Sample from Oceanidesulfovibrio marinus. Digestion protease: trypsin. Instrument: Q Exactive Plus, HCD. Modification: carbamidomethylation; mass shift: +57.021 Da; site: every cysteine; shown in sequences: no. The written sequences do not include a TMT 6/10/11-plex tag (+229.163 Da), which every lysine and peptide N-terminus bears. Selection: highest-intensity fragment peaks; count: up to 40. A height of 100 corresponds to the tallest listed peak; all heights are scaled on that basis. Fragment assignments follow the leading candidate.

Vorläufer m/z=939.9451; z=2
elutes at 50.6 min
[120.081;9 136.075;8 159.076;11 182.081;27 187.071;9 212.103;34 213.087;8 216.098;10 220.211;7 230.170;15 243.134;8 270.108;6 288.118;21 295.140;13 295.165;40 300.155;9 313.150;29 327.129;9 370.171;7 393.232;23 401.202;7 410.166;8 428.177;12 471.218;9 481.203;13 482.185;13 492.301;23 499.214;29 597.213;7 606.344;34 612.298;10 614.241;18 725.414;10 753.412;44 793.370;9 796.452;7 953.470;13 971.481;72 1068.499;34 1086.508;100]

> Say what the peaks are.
{"imm(F)": 120.081, "imm(Y)": 136.075, "int TG": 159.076, "y1": 182.081, "int GE": 187.071, "int PN": 212.103, "int DP": 213.087, "int NT": 216.098, "whole tag": 230.170, "int EL": 243.134, "int TGE-H2O": 270.108, "int TGE": 288.118, "int PNT-H2O": 295.140, "y2": 295.165, "int GEL": 300.155, "int PNT": 313.150, "int DPN": 327.129, "int PNTG": 370.171, "b1": 393.232, "int TGEL": 401.202, "int DPNT": 428.177, "b2": 492.301, "int PNTGE": 499.214, "b3": 606.344, "int PNTGEL": 612.298, "a4": 725.414, "b4": 753.412, "y7": 793.370, "b5-H2O": 953.470, "b5": 971.481, "b6-H2O": 1068.499, "b6": 1086.508}

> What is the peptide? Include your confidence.
* YVNFW(+31.99)DPNTGELY (fairly high, 90%)

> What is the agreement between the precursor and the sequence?
Error in ppm: +4.3 (calculated m/z 939.9410).

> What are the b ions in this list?
b1, b2, b3, b4, b5 and b6.

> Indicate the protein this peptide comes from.
Branched-chain amino acid ABC transporter substrate-binding protein (DQK91_04950, A0A6P1ZNW6), residues 365 to 377.

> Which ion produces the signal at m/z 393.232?
Identity of m/z 393.232: b1 - the first residue (Y), charge 1+.